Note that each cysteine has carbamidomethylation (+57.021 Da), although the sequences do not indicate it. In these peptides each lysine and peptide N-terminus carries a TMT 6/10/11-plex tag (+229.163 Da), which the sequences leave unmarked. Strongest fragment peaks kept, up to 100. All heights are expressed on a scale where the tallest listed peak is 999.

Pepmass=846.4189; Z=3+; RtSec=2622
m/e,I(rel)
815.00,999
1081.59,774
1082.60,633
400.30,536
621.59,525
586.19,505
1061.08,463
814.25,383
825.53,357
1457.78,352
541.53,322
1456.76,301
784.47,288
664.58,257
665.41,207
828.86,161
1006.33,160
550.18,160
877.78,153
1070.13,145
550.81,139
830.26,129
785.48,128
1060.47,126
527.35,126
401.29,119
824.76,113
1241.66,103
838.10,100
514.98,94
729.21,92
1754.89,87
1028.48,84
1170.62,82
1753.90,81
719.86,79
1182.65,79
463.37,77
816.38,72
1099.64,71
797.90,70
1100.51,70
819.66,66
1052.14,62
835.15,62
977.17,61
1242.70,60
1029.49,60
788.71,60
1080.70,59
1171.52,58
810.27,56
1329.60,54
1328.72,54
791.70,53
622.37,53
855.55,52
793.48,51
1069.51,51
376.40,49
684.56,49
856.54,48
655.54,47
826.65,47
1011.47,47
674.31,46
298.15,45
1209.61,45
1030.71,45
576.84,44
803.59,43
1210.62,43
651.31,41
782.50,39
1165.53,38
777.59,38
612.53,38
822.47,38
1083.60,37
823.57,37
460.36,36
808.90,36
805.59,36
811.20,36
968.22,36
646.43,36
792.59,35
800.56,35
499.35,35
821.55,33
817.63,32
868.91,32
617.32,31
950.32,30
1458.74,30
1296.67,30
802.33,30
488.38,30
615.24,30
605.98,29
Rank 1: EEEGPAGEAAASQPQ[+0.9840]APTSVPGAR, probability 0.95
Calculated monoisotopic mass: 2536.2244 Da; Error: +4.1 ppm; Intensity explained: 48%; From protein: DNA polymerase epsilon subunit 4 (POLE4, Q9NR33); Species: Homo sapiens; Order not fixed by the main ion series: E1-E2, P5-E8, P17-T18, P21-R24
Interpreted peaks: 400.30 y4, 401.29 y4+i, 460.36 a2, 488.38 b2, 499.35 y5, 514.98 b8^2, 541.53 y11^2, 586.19 y6, 617.32 b3, 621.59 b11^2, 674.31 b4, 684.56 y14^2, 729.21 b13^2, 777.59 b14^2, 784.47 y8, 785.48 y8+i, 855.55 y9, 877.78 b16^2, 1028.48 b8, 1029.49 b8+i, 1060.47 b20-H2O^2, 1069.51 b20^2, 1081.59 y11, 1082.60 y11+i, 1099.64 b9, 1170.62 b10, 1171.52 b10+i, 1209.61 y12, 1210.62 y12+i, 1241.66 b11, 1242.70 b11+i, 1296.67 y13, 1328.72 b12, 1329.60 b12+i, 1456.76 b13, 1753.90 b16, 1754.89 b16+i

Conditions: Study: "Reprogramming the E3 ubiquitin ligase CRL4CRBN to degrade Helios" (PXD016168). The sample is from Homo sapiens. Proteins were subjected to digestion with trypsin. Fragmentation: CID; instrument: Orbitrap Fusion Lumos. MS2 resolution: low (0.5 m/z tolerance).